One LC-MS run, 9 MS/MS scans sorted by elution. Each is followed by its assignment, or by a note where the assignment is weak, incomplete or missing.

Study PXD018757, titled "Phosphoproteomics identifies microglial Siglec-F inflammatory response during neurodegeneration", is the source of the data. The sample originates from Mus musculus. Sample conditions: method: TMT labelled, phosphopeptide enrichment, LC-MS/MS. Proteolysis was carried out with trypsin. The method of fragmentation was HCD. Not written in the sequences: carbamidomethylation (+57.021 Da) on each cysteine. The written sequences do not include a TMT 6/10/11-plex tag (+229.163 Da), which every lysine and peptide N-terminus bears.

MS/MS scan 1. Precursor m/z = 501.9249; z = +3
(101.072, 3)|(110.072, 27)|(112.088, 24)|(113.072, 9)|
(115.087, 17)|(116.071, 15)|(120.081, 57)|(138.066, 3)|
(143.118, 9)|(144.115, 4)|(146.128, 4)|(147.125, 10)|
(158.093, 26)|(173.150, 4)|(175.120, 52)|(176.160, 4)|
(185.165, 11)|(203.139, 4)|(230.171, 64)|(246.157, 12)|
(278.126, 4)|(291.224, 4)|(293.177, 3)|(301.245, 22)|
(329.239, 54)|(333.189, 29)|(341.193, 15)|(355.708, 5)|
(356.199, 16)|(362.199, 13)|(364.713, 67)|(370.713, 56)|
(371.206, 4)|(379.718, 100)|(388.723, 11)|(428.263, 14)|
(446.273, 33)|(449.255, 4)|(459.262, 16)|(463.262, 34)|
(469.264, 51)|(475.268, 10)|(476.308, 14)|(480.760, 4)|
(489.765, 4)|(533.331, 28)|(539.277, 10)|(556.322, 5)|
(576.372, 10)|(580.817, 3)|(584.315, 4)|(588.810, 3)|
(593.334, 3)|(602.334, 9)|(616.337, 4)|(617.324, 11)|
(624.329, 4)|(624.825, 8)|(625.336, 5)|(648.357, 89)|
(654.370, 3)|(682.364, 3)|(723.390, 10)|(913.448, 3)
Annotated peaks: 175.120 [y1 +R], 246.157 [y2 +A], 333.189 [y3 +S], 446.273 [y4 +L], 329.239 [b1 +V], 476.308 [b2 +F], 533.331 [b3 +G], 648.357 [b4 +D], 158.093 [y1-NH3], 428.263 [y4-H2O], 293.177 [y5-NH3^2], 379.718 [y7-H3PO4^2], 539.277 [y10-H3PO4^2], 480.760 [b7-H3PO4^2], 580.817 [b9-H3PO4^2], 616.337 [b10-H3PO4^2], 301.245 [a1], 469.264 [prec-H3PO4^3], 112.088 [R-NH3 immonium], 120.081 [F immonium], 230.171 [cleaved tag]
Assignment: VFGDSS(ph)RLSAR (60%) / VFGDS(ph)SRLSAR (35%)
Same sequence; the site is what is uncertain.

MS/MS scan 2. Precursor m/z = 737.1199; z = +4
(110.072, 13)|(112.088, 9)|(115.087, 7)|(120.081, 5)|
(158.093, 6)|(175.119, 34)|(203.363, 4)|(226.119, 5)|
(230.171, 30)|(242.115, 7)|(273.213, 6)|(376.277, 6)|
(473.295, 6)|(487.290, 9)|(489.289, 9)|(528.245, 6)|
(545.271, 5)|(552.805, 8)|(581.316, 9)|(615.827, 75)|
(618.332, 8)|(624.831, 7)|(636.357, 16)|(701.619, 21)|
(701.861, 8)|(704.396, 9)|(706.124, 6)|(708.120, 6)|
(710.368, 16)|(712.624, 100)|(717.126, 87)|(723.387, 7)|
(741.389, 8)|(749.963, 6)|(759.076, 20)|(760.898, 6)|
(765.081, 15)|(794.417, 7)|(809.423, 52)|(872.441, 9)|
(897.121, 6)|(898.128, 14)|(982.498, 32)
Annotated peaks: 175.119 [y1 +R], 545.271 [y5], 741.389 [y7 +PV], 982.498 [y10 +PGS], 618.332 [y12^2 +PR], 710.368 [y14^2 +PS], 760.898 [y15^2 +T], 809.423 [y16^2 +P], 489.289 [b3 +TGT], 636.357 [b4 +F], 723.387 [b5 +S], 552.805 [b8^2 +PQR], 581.316 [b9^2 +G], 158.093 [y1-NH3], 528.245 [y5-NH3], 701.861 [y14-NH3^2], 872.441 [y18-H3PO4^2], 615.827 [b10-H3PO4^2], 712.624 [prec-H3PO4^4], 226.119 [int. PQ], 242.115 [int. PGS], 112.088 [R-NH3 immonium], 120.081 [F immonium], 230.171 [cleaved tag]
Assignment: TGTFSPQRGS(ph)PTPSPRPGSPVPGSER (98%)
Modified residues: phosphorylation on S10; Share of listed intensity explained: 65%

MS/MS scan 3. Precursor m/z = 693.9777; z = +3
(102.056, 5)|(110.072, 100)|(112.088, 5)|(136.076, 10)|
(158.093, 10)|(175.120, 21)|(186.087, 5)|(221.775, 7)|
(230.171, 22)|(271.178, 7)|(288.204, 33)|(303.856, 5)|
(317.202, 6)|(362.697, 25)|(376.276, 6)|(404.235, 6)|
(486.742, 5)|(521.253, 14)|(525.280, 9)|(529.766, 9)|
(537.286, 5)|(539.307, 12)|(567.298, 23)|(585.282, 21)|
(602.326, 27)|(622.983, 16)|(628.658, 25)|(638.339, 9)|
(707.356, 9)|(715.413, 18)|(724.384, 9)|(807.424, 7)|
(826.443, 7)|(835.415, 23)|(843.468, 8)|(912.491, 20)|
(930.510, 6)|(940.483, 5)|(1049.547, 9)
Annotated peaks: 175.120 [y1 +R], 288.204 [y2 +L], 602.326 [y5 +GQE], 715.413 [y6 +L], 843.468 [y7 +Q], 317.202 [b1 +S], 404.235 [b2 +S], 567.298 [b3 +Y], 638.339 [b4 +A], 158.093 [y1-NH3], 271.178 [y2-NH3], 826.443 [y7-NH3], 912.491 [y8-H3PO4], 1049.547 [y9-H3PO4], 525.280 [y9-H3PO4^2], 707.356 [b5-H3PO4], 835.415 [b6-H3PO4], 486.742 [b7-H3PO4^2], 539.307 [a3], 186.087 [int. GQ], 102.056 [E immonium], 110.072 [H immonium], 112.088 [R-NH3 immonium], 136.076 [Y immonium], 230.171 [cleaved tag]
Assignment: SSYAS(ph)QHS(ph)QLGQELR (99%)
Modified residues: phosphorylation on S5 and phosphorylation on S8; Share of listed intensity explained: 72%

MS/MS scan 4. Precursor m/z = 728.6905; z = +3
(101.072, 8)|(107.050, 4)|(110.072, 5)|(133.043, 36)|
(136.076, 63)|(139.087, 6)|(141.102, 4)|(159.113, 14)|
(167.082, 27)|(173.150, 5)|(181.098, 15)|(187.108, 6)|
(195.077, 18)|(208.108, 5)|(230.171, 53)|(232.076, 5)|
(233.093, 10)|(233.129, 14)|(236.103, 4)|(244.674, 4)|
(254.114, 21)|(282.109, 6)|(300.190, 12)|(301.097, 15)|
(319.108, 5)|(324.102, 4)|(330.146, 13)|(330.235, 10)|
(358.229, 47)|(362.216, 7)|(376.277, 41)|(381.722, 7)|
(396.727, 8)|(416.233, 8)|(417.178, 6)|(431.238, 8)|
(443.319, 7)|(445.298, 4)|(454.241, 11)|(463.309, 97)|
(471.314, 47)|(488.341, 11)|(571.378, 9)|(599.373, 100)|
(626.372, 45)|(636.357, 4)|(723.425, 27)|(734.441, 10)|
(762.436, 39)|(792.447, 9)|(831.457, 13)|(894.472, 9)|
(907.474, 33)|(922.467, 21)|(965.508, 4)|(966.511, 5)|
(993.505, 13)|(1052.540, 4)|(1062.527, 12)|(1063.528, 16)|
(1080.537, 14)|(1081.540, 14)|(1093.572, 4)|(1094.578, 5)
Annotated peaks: 376.277 [y1 +K], 463.309 [y2 +S], 626.372 [y3 +Y], 723.425 [y4 +P], 362.216 [y4^2], 358.229 [b1 +Q], 471.314 [b2 +L], 599.373 [b3 +Q], 762.436 [b4 +Y], 922.467 [b5 +C], 993.505 [b6 +A], 1080.537 [b7 +S], 445.298 [y2-H2O], 792.447 [y5-H3PO4], 396.727 [y5-H3PO4^2], 907.474 [y6-H3PO4], 454.241 [y6-H3PO4^2], 1093.572 [y8-H3PO4], 1062.527 [b7-H2O], 330.235 [a1], 443.319 [a2], 571.378 [a3], 734.441 [a4], 894.472 [a5], 965.508 [a6], 1052.540 [a7], 159.113 [int. SV-CO], 187.108 [int. SV], 232.076 [int. CA], 301.097 [int. CAS-H2O], 319.108 [int. CAS], 324.102 [int. YC], 101.072 [Q immonium], 133.043 [C(cam) immonium], 136.076 [Y immonium], 230.171 [cleaved tag], 1063.528 [b7-H2O isotope], 1081.540 [b7 isotope]
Assignment: QLQYCASVDS(ph)PYSK (99%)
Modified residues: phosphorylation on S10; Share of listed intensity explained: 78%

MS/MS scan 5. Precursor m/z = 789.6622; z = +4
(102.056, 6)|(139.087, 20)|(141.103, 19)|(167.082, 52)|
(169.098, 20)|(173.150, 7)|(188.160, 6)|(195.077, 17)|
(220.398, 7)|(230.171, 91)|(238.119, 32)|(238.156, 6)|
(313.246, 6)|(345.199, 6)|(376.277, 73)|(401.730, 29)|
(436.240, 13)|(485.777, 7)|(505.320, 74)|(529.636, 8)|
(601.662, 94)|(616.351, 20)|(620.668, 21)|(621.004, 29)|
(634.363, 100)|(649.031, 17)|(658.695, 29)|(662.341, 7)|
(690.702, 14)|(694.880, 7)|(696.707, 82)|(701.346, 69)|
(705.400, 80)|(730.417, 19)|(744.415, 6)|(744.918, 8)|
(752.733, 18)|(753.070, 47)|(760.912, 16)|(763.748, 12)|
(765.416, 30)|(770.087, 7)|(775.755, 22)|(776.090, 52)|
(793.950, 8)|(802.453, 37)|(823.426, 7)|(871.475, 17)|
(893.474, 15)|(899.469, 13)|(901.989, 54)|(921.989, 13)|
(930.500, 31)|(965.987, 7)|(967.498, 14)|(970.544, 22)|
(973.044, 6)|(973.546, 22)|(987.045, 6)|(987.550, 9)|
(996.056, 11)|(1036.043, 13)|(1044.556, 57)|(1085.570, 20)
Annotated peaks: 376.277 [y1 +K], 505.320 [y2 +E], 634.363 [y3 +E], 705.400 [y4 +A], 802.453 [y5 +P], 401.730 [y5^2], 694.880 [b9^2], 744.415 [b10^2 +V], 793.950 [b11^2 +V], 529.636 [b11^3], 616.351 [y3-H2O], 871.475 [y6-H2O], 436.240 [y6-H2O^2], 970.544 [y7-H2O], 485.777 [y7-H2O^2], 1085.570 [y8-H2O], 102.056 [E immonium], 230.171 [cleaved tag], 744.918 [b10^2 isotope]
Assignment: GSGREEEKGVVT(ph)NGLDVSPAEEK as its M+1 isotope (90%)
Modified residues: phosphorylation on T12; Share of listed intensity explained: 37%

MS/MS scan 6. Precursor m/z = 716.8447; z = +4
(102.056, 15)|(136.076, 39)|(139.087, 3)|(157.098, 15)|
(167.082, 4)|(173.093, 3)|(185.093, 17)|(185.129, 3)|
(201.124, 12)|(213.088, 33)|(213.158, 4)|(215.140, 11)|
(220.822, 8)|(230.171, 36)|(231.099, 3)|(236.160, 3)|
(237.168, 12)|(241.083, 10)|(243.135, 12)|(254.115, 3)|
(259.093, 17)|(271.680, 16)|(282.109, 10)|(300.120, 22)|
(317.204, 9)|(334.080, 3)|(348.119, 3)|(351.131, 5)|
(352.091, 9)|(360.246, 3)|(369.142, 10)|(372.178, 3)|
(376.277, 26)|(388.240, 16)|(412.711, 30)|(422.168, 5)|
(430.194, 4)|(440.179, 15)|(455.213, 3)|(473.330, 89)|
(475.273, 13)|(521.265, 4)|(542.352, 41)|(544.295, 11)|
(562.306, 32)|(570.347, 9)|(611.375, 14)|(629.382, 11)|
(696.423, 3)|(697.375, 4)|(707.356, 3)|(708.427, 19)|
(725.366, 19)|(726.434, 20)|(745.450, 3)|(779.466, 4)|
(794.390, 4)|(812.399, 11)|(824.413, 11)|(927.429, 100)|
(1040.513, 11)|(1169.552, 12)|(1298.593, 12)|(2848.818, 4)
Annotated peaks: 376.277 [y1 +K], 473.330 [y2 +P], 237.168 [y2^2], 824.413 [y5 +PSS(ph)], 412.711 [y5^2], 317.204 [b1 +S], 388.240 [b2 +A], 475.273 [b3 +S], 562.306 [b4 +S], 725.366 [b5 +Y], 812.399 [b6 +S], 927.429 [b7 +D], 1040.513 [b8 +I], 1169.552 [b9 +E], 1298.593 [b10 +E], 542.352 [y3-H3PO4], 271.680 [y3-H3PO4^2], 629.382 [y4-H3PO4], 726.434 [y5-H3PO4], 544.295 [b4-H2O], 707.356 [b5-H2O], 794.390 [b6-H2O], 360.246 [a2], 697.375 [a5], 157.098 [int. PS-CO], 167.082 [int. PS-H2O], 173.093 [int. AT], 185.093 [int. PS], 185.129 [int. IA], 213.088 [int. PD], 215.140 [int. IE-CO], 231.099 [int. EE-CO], 241.083 [int. EE-H2O], 243.135 [int. IE], 259.093 [int. EE], 282.109 [int. PDS-H2O], 300.120 [int. PDS], 334.080 [int. PSS(ph)-H2O], 352.091 [int. PSS(ph)], 372.178 [int. IEE], 102.056 [E immonium], 136.076 [Y immonium], 230.171 [cleaved tag]
Assignment: SASSYSDIEEIATPDSSAPSS(ph)PK (99%)
Modified residues: phosphorylation on S21; Share of listed intensity explained: 85%

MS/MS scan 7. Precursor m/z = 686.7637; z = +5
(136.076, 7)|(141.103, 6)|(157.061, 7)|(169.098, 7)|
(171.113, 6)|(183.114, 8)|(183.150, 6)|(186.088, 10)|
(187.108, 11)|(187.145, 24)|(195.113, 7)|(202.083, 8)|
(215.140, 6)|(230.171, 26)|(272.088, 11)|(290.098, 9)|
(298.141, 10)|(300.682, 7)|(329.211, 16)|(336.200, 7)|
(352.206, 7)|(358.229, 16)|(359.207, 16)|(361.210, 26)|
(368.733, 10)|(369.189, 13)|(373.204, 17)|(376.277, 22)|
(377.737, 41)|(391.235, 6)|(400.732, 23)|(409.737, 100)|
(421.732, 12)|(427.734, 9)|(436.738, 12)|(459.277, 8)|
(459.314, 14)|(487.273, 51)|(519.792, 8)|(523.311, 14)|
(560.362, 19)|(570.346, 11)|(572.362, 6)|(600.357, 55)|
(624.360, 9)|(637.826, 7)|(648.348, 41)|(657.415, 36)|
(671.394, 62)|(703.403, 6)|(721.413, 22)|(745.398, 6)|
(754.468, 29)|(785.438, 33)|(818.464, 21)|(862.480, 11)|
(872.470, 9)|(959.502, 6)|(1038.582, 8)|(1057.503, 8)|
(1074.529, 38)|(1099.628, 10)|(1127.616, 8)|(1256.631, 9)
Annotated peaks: 376.277 [y1 +K], 523.311 [y2 +M(ox)], 624.360 [y3 +T], 721.413 [y4 +P], 361.210 [y4^2], 818.464 [y5 +P], 409.737 [y5^2], 358.229 [b1 +Q], 487.273 [b2 +E], 600.357 [b3 +L], 671.394 [b4 +A], 785.438 [b5 +N], 872.470 [b6 +S], 959.502 [b7 +S], 1074.529 [b8 +D], 459.314 [y2-CH4SO], 560.362 [y3-CH4SO], 657.415 [y4-CH4SO], 703.403 [y4-H2O], 329.211 [y4-CH4SO^2], 352.206 [y4-H2O^2], 754.468 [y5-CH4SO], 377.737 [y5-CH4SO^2], 400.732 [y5-H2O^2], 436.738 [y6-NH3^2], 1057.503 [b8-NH3], 1256.631 [b10-H2O], 459.277 [a2], 572.362 [a3], 141.103 [int. AP-CO], 169.098 [int. AP], 186.088 [int. AN], 187.145 [int. TL-CO], 195.113 [int. PP], 202.083 [int. NS], 215.140 [int. TL], 272.088 [int. SSD-H2O], 290.098 [int. SSD], 369.189 [int. PDR], 230.171 [cleaved tag]
Assignment: QELANSSDVTLPDRPLS(ph)PPLTAPPTM(ox)K (80%) / QELANSSDVTLPDRPLSPPLT(ph)APPTM(ox)K (10%) / QELANSSDVT(ph)LPDRPLSPPLTAPPTM(ox)K (5%)
Same sequence; the site is what is uncertain.

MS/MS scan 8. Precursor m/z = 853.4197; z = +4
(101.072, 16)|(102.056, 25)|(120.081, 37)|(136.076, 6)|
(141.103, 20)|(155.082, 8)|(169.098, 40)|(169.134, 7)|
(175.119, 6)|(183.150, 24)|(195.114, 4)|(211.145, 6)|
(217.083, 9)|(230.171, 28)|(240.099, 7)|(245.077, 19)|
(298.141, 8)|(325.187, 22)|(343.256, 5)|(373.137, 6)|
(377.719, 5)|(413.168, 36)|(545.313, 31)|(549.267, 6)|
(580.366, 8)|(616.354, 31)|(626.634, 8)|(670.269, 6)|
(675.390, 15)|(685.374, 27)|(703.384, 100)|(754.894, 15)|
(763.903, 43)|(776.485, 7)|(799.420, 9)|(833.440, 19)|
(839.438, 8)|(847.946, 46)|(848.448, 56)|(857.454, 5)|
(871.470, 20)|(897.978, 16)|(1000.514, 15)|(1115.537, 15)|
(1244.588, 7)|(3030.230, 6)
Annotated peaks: 175.119 [y1 +R], 343.256 [b1 +L], 545.313 [b3 +SD], 616.354 [b4 +A], 703.384 [b5 +S], 871.470 [b7 +PA], 1000.514 [b8 +E], 1115.537 [b9 +D], 1244.588 [b10 +E], 763.903 [y14-H3PO4^2], 799.420 [y15-H3PO4^2], 847.946 [y16-H3PO4^2], 685.374 [b5-H2O], 675.390 [a5], 141.103 [int. PA-CO], 169.098 [int. PA], 183.150 [int. PL-CO], 211.145 [int. PL], 217.083 [int. ED-CO], 245.077 [int. ED], 298.141 [int. PAE], 325.187 [int. PLN], 373.137 [int. DEQ], 413.168 [int. PAED], 670.269 [int. PAEDEQ], 101.072 [Q immonium], 102.056 [E immonium], 120.081 [F immonium], 230.171 [cleaved tag], 848.448 [y16-H3PO4^2 isotope]
Assignment: LSDASPAEDEQFVPAPLNVAETSSS(ph)VRER (25%) / LSDASPAEDEQFVPAPLNVAETSS(ph)SVRER (25%) / LSDASPAEDEQFVPAPLNVAETS(ph)SSVRER (20%) / LSDASPAEDEQFVPAPLNVAET(ph)SSSVRER (15%)
Same sequence; the site is what is uncertain.

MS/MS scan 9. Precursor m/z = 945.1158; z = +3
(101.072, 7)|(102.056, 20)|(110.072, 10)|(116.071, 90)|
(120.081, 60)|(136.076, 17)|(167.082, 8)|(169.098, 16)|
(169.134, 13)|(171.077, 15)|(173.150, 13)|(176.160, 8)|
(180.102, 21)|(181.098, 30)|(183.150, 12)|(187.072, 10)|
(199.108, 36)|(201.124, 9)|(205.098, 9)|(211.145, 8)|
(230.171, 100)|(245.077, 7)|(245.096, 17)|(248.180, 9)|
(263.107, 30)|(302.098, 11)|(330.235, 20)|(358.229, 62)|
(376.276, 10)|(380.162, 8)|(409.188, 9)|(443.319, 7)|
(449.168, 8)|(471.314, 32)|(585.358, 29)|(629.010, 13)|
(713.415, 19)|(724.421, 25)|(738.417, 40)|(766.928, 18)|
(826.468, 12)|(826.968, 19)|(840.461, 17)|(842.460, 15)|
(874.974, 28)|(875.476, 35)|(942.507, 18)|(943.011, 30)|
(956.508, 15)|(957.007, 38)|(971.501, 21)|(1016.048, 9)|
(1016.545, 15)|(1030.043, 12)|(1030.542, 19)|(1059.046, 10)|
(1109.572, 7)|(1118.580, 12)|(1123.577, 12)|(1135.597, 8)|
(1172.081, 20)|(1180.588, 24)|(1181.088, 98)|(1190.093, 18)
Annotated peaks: 116.071 [y1 +P], 263.107 [y2 +M(ox)], 358.229 [b1 +Q], 471.314 [b2 +I], 585.358 [b3 +N], 713.415 [b4 +Q], 842.460 [b5 +E], 971.501 [b6 +E], 1118.580 [b7 +F], 738.417 [b8^2 +K], 766.928 [b9^2 +G], 840.461 [b10^2 +F], 199.108 [y2-CH4SO], 245.096 [y2-H2O], 874.974 [b11-H3PO4^2], 956.508 [b12-H3PO4^2], 1030.043 [b13-H3PO4^2], 1180.588 [b16-H3PO4^2], 330.235 [a1], 443.319 [a2], 187.072 [int. GE], 205.098 [int. GF], 245.077 [int. ED], 302.098 [int. GED], 449.168 [int. FGED], 101.072 [Q immonium], 102.056 [E immonium], 120.081 [F immonium], 136.076 [Y immonium], 230.171 [cleaved tag], 875.476 [b11-H3PO4^2 isotope], 1030.542 [b13-H3PO4^2 isotope]
Assignment: QINQEEFKGFS(ph)YFGEDLM(ox)P (99%)
Modified residues: phosphorylation on S11 and oxidation on M18; Share of listed intensity explained: 61%